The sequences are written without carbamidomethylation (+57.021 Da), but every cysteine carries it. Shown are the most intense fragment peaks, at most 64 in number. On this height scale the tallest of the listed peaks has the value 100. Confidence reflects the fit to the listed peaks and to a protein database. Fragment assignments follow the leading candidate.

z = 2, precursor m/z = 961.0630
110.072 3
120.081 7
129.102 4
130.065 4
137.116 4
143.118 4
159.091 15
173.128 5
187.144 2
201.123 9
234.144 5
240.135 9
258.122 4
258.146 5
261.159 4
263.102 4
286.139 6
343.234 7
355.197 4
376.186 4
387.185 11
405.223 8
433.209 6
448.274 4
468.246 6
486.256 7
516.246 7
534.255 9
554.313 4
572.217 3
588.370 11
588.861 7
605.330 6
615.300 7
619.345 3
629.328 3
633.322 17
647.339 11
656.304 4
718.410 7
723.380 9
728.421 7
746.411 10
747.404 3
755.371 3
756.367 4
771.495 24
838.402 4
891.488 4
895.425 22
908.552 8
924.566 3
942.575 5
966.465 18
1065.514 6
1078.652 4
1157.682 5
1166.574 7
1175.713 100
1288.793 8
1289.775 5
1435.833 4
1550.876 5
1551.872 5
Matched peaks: 234.144 y2 +SK, 448.274 y4 +TL, 771.495 y7 +PIL, 908.552 y8 +H, 1078.652 y10 +GL, 1175.713 y11 +P, 1288.793 y12 +I, 1550.876 y14 +DF, 201.123 b2 +VT, 258.146 b3 +G, 486.256 b5 +LD, 633.322 b6 +F, 746.411 b7 +I, 129.102 y1-H2O, 240.135 b3-H2O, 468.246 b5-H2O, 728.421 b14-H2O^2, 173.128 a2, 605.330 a6, 718.410 a7, 261.159 internal-FI, 263.102 internal-DF, 286.139 internal-GLD, 376.186 internal-LDF, 387.185 internal-TGLD, 405.223 internal-PGLH, 433.209 internal-GLDF, 110.072 imm(H), 120.081 imm(F), 1551.872 y14 M+1
Hits:
1) VTGLDFIPGLHPILTLSK	almost certain, 99%
Chemical formula: C91H149N21O24; Bonds covered: 11 of 17; Protein's organism: Homo sapiens; Measured neutral mass: 1920.111 Da; Order not fixed by the main ion series: V1-T2, G9-L10, P12-L14, T15-L16, S17-K18

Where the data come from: organism=Homo sapiens. Sample details: material: UPS1 protein standard spike-in; dose: 600 fmol UPS1; method: Q Exactive shotgun LC-MS/MS. The digest was prepared with trypsin. Fragmentation mode: HCD.